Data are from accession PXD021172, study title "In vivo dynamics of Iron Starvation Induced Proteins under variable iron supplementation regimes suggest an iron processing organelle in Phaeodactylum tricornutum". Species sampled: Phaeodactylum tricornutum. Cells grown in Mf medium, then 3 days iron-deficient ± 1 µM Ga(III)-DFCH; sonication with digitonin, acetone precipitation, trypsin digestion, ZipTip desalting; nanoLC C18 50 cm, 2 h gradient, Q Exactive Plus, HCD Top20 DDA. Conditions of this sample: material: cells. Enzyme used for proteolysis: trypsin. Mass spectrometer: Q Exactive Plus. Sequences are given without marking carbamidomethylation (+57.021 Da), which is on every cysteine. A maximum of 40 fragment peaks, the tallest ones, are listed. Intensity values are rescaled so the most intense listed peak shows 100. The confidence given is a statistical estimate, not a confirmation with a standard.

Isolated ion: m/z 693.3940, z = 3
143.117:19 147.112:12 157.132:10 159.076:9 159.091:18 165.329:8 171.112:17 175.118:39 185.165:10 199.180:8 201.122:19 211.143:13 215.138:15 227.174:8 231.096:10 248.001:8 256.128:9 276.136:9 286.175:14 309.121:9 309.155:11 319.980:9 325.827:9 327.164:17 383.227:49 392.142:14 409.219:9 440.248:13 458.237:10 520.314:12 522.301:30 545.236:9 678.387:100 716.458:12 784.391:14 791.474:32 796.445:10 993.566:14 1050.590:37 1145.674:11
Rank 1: VAFGTPGTALLGTTLGVLFSR (highly likely, 90%)
Elemental formula: C96H156N24O27
Calculated monoisotopic mass: 2077.1572 Da
Error: +1.4 ppm
Intensity explained: 61%
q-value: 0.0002
Source protein: UBA domain-containing protein (PTTT1_LOCUS12276, A0A8J9SHV9)
Species: Phaeodactylum tricornutum
Order taken from the database: V1-A2, F3-L11, G16-V17, F19-S20
Explained peaks:
143.117: a2
159.076: internal GT
171.112: b2
175.118: y1
199.180: internal LL-CO
215.138: internal TL
227.174: internal LL
256.128: internal GTP
286.175: internal TAL
327.164: internal PGTA
409.219: y3
440.248: internal PGTAL
458.237: b5-H2O
522.301: y4
678.387: y6
784.391: b9-H2O
791.474: y7
993.566: y9
1050.590: y10